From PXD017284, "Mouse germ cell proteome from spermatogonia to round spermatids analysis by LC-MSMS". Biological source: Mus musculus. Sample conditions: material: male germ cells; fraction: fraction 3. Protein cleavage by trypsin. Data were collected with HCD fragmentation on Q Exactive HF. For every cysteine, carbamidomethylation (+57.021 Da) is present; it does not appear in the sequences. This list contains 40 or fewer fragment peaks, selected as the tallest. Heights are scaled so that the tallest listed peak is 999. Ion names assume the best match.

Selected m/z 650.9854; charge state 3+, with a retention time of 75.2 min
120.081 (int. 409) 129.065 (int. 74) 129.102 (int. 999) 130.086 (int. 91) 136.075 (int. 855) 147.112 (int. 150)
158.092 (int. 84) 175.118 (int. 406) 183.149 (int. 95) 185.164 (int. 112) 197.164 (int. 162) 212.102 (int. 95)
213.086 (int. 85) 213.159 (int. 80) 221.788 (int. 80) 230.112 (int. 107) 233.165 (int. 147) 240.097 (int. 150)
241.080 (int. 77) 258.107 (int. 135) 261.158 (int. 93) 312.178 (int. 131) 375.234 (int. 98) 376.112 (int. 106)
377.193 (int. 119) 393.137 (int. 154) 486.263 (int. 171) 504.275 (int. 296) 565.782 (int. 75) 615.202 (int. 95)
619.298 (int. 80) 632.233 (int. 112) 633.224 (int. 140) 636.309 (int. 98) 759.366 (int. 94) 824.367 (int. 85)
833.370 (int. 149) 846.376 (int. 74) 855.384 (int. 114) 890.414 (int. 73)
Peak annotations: 175.118: y_1, 375.234: y_3, 504.275: y_4, 619.298: y_5, 855.384: y_15^2, 565.782: b_10^2, 158.092: y_1-17, 486.263: y_4-18, 846.376: y_15-18^2, 120.081: imm. F
Suggested sequence: KLFIGGLSFETTDESLR, carrying a calcium ion in place of two protons (+37.947 Da) at an undetermined site - 40%; alternatively none of these - 60%
Measured neutral mass: 1949.934 Da